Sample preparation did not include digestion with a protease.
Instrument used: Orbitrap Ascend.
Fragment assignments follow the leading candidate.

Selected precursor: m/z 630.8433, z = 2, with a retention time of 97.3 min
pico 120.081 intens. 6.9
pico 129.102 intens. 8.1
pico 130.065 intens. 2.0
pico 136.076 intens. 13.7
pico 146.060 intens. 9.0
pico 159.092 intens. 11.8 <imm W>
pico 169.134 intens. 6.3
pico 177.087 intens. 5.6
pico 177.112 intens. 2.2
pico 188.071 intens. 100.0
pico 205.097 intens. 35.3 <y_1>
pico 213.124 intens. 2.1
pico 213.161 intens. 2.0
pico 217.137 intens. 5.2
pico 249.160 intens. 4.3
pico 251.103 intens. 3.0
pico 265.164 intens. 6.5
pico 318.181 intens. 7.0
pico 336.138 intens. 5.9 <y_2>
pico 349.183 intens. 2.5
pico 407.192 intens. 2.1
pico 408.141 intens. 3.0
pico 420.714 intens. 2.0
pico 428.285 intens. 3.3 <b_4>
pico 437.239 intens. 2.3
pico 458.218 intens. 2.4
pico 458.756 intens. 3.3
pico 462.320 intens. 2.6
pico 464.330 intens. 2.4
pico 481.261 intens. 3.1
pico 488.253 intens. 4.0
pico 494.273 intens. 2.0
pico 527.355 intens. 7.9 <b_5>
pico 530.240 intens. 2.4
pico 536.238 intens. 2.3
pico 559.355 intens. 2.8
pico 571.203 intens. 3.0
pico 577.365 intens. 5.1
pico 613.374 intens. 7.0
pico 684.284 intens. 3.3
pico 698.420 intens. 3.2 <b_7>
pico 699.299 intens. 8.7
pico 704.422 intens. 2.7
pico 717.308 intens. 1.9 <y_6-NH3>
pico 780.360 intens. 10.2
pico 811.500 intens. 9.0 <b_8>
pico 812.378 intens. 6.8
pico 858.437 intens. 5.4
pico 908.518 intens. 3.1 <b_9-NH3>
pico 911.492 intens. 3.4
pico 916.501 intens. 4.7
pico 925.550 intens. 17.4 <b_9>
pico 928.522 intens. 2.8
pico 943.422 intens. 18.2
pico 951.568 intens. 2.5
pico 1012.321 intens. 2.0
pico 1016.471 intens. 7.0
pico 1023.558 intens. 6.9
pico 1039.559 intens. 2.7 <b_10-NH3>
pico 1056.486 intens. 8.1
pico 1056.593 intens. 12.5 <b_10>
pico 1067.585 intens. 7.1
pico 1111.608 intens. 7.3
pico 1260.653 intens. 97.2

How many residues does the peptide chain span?
It has 11 residues.

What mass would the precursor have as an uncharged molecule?
1259.672 Da. Working: subtract the proton mass 1.00728 from the m/z, then multiply by 2.

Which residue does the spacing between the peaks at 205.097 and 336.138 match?
A difference of 131.041 is observed; it matches methionine (M), residue mass 131.040.

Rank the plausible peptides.
KSVLVGNINMW - high, 99%

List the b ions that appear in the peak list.
b4, b5, b7, b8, b9 and b10.

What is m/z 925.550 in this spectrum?
m/z 925.550 = b_9; the first 9 residues (KSVLVGNIN), charge 1+.

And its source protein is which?
F-box only protein 32 (FBXO32, Q969P5), residues 186 to 196.

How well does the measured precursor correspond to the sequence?
The deviation from the calculated m/z of 630.8421 is +1.9 ppm.